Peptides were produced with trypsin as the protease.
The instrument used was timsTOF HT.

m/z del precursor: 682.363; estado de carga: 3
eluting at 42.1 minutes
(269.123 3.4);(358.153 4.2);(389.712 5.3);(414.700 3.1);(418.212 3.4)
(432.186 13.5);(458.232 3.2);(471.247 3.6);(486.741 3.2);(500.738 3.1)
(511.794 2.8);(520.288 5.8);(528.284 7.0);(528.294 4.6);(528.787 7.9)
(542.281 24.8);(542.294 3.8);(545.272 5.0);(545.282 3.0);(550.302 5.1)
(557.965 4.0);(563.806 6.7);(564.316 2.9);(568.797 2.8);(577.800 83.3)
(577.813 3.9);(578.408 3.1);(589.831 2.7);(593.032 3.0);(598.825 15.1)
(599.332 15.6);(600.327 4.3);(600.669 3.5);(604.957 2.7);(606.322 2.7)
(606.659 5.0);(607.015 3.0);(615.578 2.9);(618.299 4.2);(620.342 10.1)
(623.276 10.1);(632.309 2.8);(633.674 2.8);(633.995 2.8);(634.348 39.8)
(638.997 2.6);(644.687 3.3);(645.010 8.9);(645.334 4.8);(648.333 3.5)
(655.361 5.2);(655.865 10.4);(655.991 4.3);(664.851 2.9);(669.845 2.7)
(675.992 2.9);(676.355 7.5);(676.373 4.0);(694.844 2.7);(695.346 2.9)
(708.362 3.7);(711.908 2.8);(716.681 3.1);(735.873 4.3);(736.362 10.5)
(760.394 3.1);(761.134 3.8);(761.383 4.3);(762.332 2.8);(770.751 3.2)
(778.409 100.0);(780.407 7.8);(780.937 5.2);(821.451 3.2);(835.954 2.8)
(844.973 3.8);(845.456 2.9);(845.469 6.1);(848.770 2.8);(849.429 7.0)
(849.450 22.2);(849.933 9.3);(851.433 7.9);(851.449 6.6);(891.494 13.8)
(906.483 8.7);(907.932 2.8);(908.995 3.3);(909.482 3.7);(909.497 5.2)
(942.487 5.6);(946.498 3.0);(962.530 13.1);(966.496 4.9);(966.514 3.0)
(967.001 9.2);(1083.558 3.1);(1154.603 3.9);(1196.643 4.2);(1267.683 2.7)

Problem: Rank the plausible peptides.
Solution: IDQEHLLPHAIPGNYISK
Confidence: 99%

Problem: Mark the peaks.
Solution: y7 at 778.409 | y7++ at 389.712 | y8 at 891.494 | y9 at 962.530 | y10++ at 550.302 | y11 at 1196.643 | y11++ at 598.825 | y12++ at 655.361 | y13++ at 711.908 | y15++ at 844.973 | y16++ at 908.995 | y17++ at 966.496 | b5 at 623.276 | b6 at 736.362 | b7 at 849.450 | b8 at 946.498 | b9 at 1083.558 | b9++ at 542.281 | b10 at 1154.603 | b10++ at 577.800 | b11 at 1267.683 | b11++ at 634.348 | b15++ at 849.933 | b16++ at 906.483 | y5-H2O at 606.322 | y7-H2O at 760.394 | y7-NH3 at 761.383 | y15-H2O++ at 835.954 | b10-H2O++ at 568.797 | a7 at 821.451 | prec-H2O+++ at 676.355 | int(PGN) at 269.123 | int(PGNY) at 432.186 | int(PGNYI) at 545.272 | y11++ iso1 at 599.332 | y15++ iso1 at 845.469 | y16++ iso1 at 909.497 | y17++ iso1 at 967.001

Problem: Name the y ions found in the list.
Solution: y7, y8, y9, y10, y11, y12, y13, y15, y16 and y17.

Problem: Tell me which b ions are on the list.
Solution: b5, b6, b7, b8, b9, b10, b11, b15 and b16.

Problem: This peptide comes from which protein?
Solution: 50S ribosomal protein L1 (NEF87_004208, A0ABY6HWL4), residues 55 to 72.